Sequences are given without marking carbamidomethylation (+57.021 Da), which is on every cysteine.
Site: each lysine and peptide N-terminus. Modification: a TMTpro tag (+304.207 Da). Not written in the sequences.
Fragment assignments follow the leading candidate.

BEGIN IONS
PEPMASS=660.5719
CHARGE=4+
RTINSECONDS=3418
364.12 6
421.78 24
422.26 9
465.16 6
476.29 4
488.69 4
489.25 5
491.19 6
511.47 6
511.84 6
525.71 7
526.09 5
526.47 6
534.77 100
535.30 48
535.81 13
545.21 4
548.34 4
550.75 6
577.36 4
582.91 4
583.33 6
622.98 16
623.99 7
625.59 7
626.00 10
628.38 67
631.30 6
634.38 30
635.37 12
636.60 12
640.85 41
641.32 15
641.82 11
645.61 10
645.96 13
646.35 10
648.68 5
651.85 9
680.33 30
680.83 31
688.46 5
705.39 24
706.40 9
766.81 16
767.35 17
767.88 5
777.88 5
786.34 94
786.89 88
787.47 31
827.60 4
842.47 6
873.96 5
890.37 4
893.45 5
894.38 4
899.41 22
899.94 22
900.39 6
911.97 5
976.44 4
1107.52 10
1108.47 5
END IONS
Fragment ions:
476.29  y(4)
577.36  y(5)
634.38  y(6)
705.39  y(7)
842.47  y(8)
534.77  y(10)++
640.85  y(12)++
767.35  y(14)++
873.96  y(16)++
626.00  y(17)+++
548.34  b(2)
893.45  b(5)
1107.52  b(7)
622.98  b(8)++
680.33  b(9)++
786.34  b(11)++
899.41  b(13)++
645.96  b(14)+++
976.44  b(6)-H2O
421.78  y(8)++ or y(12)-H2O+++
706.40  y(7) isotope
1108.47  b(7) isotope
Call: GWDTETLHDPDPEHAGTSITR
How sure: confident, 99%
Runners-up: none found
Modified residues: only the fixed ones; Precursor mass error: +0.0 ppm; Bond coverage: 12 of 20; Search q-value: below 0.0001; Protein: Malonyl CoA-acyl carrier protein transacylase (KY5_7335, A0A291QLL4); Organism: Streptomyces formicae; Neutral mass: 2638.258 Da; Stretches of unproven order: G1-W2, D3-T4, T6-L7, P10-D11, P12-E13, S18-R21

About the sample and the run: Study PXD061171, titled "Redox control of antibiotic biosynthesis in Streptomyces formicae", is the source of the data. The analysed material came from Streptomyces formicae. Conditions of this sample: material: whole-cell biomass; medium: SFM agar; time: 5 days growth. The digestion used trypsin. Acquired on Orbitrap Eclipse with CID. Fragments were measured at unit resolution, so match them within 0.5 m/z.